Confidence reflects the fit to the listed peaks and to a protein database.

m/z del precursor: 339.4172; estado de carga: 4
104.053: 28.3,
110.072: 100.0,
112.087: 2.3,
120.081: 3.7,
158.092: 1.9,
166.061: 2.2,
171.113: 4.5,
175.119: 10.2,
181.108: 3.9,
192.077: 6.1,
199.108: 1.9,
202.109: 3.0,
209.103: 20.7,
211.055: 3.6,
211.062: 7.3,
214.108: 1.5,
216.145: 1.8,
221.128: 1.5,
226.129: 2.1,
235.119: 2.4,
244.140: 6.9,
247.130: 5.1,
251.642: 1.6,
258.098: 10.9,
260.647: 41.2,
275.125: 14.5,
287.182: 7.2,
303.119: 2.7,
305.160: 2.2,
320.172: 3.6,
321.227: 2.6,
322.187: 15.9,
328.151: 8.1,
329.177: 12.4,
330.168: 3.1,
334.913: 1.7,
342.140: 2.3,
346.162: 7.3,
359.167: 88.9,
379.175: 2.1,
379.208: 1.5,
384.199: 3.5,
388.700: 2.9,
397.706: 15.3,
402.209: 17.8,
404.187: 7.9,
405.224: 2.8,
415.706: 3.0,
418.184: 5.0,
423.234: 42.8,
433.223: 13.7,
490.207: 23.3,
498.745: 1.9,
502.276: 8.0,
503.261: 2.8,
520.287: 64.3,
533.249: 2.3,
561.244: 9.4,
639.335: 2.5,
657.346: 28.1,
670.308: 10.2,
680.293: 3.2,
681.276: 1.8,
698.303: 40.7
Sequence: RSDMAHHPTFR
Probability: 0.99
Could also be: nothing close
Modifications: none; Formula: C57H87N21O16S; Calculated mass: 1353.6360 Da; Precursor error: +2.7 ppm; Bonds covered: 9 of 10; Taxon: Homo sapiens; Neutral mass: 1353.640 Da; Residues whose order the peaks leave open: R1-S2
Matched peaks:
m/z 175.119: y1+ +R
m/z 322.187: y2+ +F
m/z 423.234: y3+ +T
m/z 520.287: y4+ +P
m/z 260.647: y4++
m/z 657.346: y5+ +H
m/z 329.177: y5++
m/z 397.706: y6++ +H
m/z 433.223: y7++ +A
m/z 498.745: y8++ +M
m/z 244.140: b2+ +RS
m/z 359.167: b3+ +D
m/z 490.207: b4+ +M
m/z 561.244: b5+ +A
m/z 698.303: b6+ +H
m/z 418.184: b7++ +H
m/z 158.092: y1-NH3+
m/z 305.160: y2-NH3+
m/z 405.224: y3-H2O+
m/z 502.276: y4-H2O+
m/z 503.261: y4-NH3+
m/z 251.642: y4-H2O++
m/z 639.335: y5-H2O+
m/z 320.172: y5-H2O++
m/z 388.700: y6-H2O++
m/z 226.129: b2-H2O+
m/z 342.140: b3-NH3+
m/z 680.293: b6-H2O+
m/z 681.276: b6-NH3+
m/z 216.145: a2+
m/z 533.249: a5+
m/z 670.308: a6+
m/z 334.913: parent-H2O++++
m/z 171.113: int(PT-CO)
m/z 181.108: int(AH-CO)
m/z 199.108: int(PT)
m/z 209.103: int(AH)
m/z 235.119: int(HP)
m/z 247.130: int(HH-CO)
m/z 275.125: int(HH)
m/z 346.162: int(AHH)
m/z 104.053: Imm-M
m/z 110.072: Imm-H
m/z 112.087: Imm-R-NH3
m/z 120.081: Imm-F

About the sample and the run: Sample: Homo sapiens. Experimental condition: strain: U2OS; material: cells; extract: SUMO-modified peptides enriched; method: Q Exactive HF, fractionated; fraction: fraction 5. Digested with trypsin. The fragments were produced by HCD.